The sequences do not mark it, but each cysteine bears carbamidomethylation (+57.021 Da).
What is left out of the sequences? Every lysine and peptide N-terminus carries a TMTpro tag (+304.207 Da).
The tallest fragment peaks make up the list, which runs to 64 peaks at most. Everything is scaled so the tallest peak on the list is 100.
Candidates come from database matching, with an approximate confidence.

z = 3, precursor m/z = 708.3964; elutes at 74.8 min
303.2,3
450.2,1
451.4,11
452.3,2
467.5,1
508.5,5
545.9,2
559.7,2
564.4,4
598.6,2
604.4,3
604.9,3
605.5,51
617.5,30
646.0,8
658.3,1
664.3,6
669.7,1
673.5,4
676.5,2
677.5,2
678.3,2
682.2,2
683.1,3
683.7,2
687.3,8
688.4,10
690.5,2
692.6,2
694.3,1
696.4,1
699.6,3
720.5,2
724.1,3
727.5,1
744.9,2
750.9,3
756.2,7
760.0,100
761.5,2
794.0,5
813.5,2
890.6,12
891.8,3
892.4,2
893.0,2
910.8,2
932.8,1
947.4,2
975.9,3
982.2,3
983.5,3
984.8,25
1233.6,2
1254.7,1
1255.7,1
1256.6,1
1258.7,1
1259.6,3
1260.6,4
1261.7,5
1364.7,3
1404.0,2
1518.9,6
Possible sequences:
- RPSSISWDGLDPGK (near certain, 99%)
PTMs: only the fixed ones; Elemental formula: C82[13C]14H153N21[15N]4O28; Monoisotopic mass: 2122.1668 Da; Mass error: +0.3 ppm; Cleavages seen: 6 of 13; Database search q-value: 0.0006; Protein's organism: Mus musculus; Stretches of unproven order: R1-D8
Peak labels:
- y1, 451.4
- y1 iso1, 452.3
- y2, 508.5
- y3, 605.5
- a3 or b8^2+, 617.5
- b9^2+, 646.0
- y4, 720.5
- b11^2+, 760.0
- y6, 890.6
- y9-NH3, 1261.7
- b11, 1518.9

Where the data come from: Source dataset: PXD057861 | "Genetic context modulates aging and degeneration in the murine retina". Species sampled: Mus musculus. Conditions of this sample: material: retina; mixed conditions: nine mouse strains at 4, 12 and 18 months, both sexes, plus pooled carrier channel. Enzyme: trypsin. Acquired on Orbitrap Eclipse with CID. MS2 resolution: low (0.5 m/z tolerance).